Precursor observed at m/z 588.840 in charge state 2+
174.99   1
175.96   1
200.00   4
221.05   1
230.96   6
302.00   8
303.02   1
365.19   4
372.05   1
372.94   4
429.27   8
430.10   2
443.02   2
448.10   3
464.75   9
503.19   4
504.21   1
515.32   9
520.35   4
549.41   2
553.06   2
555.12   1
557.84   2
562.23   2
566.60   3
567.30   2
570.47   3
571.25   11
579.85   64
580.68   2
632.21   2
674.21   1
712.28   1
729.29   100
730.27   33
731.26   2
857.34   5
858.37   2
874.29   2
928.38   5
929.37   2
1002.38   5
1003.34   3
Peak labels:
| m/z | ion |
|---|---|
| 174.99 | y1 +R |
| 503.19 | y4 +TVK |
| 632.21 | y5 +E |
| 729.29 | y6 +P |
| 365.19 | y6++ |
| 429.27 | y7++ +K |
| 928.38 | y8 +A |
| 464.75 | y8++ |
| 515.32 | y9++ +T |
| 448.10 | b4 |
| 674.21 | b6 +PE |
| 874.29 | b8 +TV |
| 1002.38 | b9 +K |
| 230.96 | b2-H2O |
| 302.00 | b3-H2O |
| 579.85 | precursor-H2O++ |
| 504.21 | y4 M+1 |
| 730.27 | y6 M+1 |
| 929.37 | y8 M+1 |
| 1003.34 | b9 M+1 |
Putative IDs:
1. FTAKPETVKR	very strong, 99%
Mods: none | Elemental formula: C53H89N15O15 | Theoretical neutral mass: 1175.6663 Da | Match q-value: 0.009 | Precursor neutral mass: 1175.665 Da | Specificity: one end was not made by the enzyme | Order not fixed by the main ion series: T7-V8

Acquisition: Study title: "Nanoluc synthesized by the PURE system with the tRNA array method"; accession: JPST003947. enzyme=trypsin. The fragmentation method was CID, and the measurements were made on LTQ Orbitrap Velos. Fragment m/z values are accurate only to about 0.5.